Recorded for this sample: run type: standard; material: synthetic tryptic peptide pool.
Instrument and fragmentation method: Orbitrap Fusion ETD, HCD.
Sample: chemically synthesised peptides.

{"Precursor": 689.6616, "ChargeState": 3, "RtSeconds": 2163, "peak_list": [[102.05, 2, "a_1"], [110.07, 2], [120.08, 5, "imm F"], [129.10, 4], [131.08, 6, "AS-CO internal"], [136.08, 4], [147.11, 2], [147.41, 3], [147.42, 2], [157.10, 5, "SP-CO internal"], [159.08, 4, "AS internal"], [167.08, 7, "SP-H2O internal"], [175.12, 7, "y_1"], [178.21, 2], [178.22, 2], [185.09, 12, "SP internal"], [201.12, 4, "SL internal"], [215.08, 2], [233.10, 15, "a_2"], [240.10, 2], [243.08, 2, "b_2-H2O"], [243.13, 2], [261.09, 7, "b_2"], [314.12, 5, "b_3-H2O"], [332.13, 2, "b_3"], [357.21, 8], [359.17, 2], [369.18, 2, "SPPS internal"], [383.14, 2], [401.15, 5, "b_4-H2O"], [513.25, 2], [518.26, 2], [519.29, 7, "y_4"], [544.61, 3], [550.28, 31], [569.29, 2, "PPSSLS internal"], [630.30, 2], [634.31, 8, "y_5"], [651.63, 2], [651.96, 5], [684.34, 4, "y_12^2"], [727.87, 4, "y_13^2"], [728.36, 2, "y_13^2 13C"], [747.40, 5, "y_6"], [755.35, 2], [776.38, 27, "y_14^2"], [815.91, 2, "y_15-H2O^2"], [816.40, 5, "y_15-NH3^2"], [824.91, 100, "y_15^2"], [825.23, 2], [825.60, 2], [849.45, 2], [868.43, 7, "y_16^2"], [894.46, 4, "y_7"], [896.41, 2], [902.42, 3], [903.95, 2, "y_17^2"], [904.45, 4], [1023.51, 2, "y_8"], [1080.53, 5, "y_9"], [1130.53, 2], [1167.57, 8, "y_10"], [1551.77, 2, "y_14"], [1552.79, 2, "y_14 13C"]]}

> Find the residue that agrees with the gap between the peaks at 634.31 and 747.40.
The residue matching the gap of 113.09 is leucine or isoleucine (L/I), residue mass 113.08.

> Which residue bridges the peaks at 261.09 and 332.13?
The step is 71.04; alanine (A) has residue mass 71.04 and matches it.

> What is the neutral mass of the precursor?
That works out to 2065.963 Da: (m/z − 1.00728) × 3.

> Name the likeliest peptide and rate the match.
* EMASPPSSLSGEFLDTKDR [0.99]

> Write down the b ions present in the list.
b2 and b3.

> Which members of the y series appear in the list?
y1, y4, y5, y6, y7, y8, y9, y10, y12, y13, y14, y15, y16 and y17.

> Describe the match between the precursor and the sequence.
Error +0.2 ppm vs. calculated m/z 689.6615.